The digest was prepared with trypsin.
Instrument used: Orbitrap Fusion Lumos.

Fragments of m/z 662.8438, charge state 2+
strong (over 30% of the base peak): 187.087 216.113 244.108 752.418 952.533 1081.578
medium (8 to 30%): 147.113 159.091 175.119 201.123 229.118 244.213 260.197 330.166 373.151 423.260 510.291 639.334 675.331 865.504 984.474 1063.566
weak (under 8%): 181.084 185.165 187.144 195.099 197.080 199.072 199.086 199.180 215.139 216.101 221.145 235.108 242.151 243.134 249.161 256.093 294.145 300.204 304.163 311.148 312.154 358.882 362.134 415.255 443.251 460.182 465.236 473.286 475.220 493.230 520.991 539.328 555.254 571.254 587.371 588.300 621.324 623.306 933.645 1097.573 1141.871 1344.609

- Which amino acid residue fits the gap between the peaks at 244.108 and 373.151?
  They sit 129.043 apart, and that matches glutamate (E) (residue mass 129.043).

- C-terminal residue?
  Lysine, written K.

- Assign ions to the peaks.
  y1 (147.113); W immonium (159.091); int SL (201.123); int IE-CO (215.139); a2 (216.113); int IE (243.134); b2 (244.108); y2 (260.197); int ESL-H2O (312.154); int ESL (330.166); b3 (373.151); y3 (423.260); int ESLI (443.251); b4 (460.182); int IESY (493.230); y4 (510.291); b5-H2O (555.254); y5-H2O (621.324); y5 (639.334); y6 (752.418); y7 (865.504); y8 (952.533); y9-H2O (1063.566); y9 (1081.578)

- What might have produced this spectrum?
  GWESLIESYIK, 99%

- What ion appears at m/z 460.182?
  Ion: b4. m/z: 460.182. Corresponds to the first 4 residues (GWES), charge 1+.

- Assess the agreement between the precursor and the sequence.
  From the calculated m/z, 662.8428, an error of +1.5 ppm follows.

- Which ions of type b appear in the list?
  b2, b3 and b4.